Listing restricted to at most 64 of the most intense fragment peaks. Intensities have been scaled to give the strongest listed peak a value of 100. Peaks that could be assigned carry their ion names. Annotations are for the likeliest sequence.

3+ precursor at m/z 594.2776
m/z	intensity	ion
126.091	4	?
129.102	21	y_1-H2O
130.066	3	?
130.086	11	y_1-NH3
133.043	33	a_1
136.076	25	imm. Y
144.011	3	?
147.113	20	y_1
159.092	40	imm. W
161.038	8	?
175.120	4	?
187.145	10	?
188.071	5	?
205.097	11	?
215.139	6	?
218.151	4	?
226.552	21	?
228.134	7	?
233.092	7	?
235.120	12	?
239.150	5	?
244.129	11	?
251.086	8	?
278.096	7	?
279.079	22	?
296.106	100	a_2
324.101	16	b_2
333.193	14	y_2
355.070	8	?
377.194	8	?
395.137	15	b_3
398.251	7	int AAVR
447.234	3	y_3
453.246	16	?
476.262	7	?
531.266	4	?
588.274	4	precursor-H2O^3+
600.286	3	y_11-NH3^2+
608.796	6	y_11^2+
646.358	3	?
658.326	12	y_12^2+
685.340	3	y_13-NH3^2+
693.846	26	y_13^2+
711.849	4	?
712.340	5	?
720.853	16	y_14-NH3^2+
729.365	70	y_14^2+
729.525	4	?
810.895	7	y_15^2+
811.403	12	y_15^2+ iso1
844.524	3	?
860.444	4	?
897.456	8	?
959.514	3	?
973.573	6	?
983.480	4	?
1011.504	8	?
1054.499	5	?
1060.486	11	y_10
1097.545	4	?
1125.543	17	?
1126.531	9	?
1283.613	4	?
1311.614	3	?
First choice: C(cam)YAAVRPGSSGNNNWK (99%)
PTMs: carbamidomethylation on C1; Precursor error: -0.1 ppm; Share of listed intensity explained: 62%; Bond coverage: 9 of 15; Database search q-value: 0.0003; Protein match: GLUG domain-containing protein (CBS1_07545, A0ABX5QT97); Order taken from the database: P7-N13

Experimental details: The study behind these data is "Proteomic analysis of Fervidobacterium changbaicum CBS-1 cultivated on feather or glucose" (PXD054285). This one is from Fervidobacterium changbaicum. The sample: strain: CBS-1; genome: CP026721. Peptides were produced with trypsin as the protease. Recorded on Orbitrap Exploris 480.